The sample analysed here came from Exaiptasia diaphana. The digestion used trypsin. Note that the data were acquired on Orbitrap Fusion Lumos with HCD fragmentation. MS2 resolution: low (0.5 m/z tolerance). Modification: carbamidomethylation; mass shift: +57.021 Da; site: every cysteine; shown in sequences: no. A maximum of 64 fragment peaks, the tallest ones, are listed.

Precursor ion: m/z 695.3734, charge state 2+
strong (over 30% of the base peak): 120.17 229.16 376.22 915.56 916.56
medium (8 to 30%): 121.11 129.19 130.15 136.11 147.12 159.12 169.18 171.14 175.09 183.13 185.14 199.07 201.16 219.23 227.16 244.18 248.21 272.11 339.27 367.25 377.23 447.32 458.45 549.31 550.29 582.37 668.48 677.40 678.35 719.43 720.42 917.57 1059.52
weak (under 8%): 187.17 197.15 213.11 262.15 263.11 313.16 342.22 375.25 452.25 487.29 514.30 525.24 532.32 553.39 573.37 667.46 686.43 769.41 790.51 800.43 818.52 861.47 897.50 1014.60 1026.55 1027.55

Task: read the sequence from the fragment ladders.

A precursor at m/z 695.3734 with charge 2+ means a neutral mass of 1388.732 Da.

From a start of water plus a proton (19.018), the y ions read from the C-terminal end:
y1 147.12: +128.10 = K/Q
y2 248.21: +101.09 = T
y4 549.31: +301.10 = a gap (could be D + W, in either order)
y6 719.43: +170.12 = a gap (could be A + V, or G + L/I, in either order)
y7 818.52: +99.09 = V
y8 915.56: +97.04 = P
y9 1014.60: +99.04 = V
MH+ - last y ion: 375.14 = an unresolved gap

From the N-terminus, the b series, with one proton (1.007) as its origin:
b2 229.16: +228.15 = a gap (could be D + L/I, or E + V, or M + P, or N + N, in either order)
b3 376.22: +147.06 = F
b ion 1027.55: +651.33 = an unresolved gap
Taking water and the last b ion from MH+ leaves 344.18 = an unresolved gap

The complement of y 549.31 lies 186.11 from b 1027.55: W
The complement of y 248.21 lies 114.99 from b 1027.55: D

Combined: {228.15}FVPV{170.12}WDT(K/Q). These steps give only the mass of each gap.

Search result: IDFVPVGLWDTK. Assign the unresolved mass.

Gap 228.15 -> ID (228.111)
Gap 170.12 -> GL (170.106)
Its calculated mass is 1388.734 Da, and the precursor gives 1388.732.

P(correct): 0.99
Peak assignments: 120.17 imm F, 129.19 y1-H2O, 147.12 y1, 159.12 imm W, 201.16 a2, 229.16 b2, 248.21 y2, 376.22 b3, 377.23 b3 isotope, 447.32 a4, 458.45 y8²⁺, 532.32 y4-NH3, 549.31 y4, 686.43 precursor-H2O²⁺, 719.43 y6, 720.42 y6 isotope, 800.43 y7-H2O, 818.52 y7, 897.50 y8-H2O, 915.56 y8, 916.56 y8 isotope, 1014.60 y9, 1027.55 b9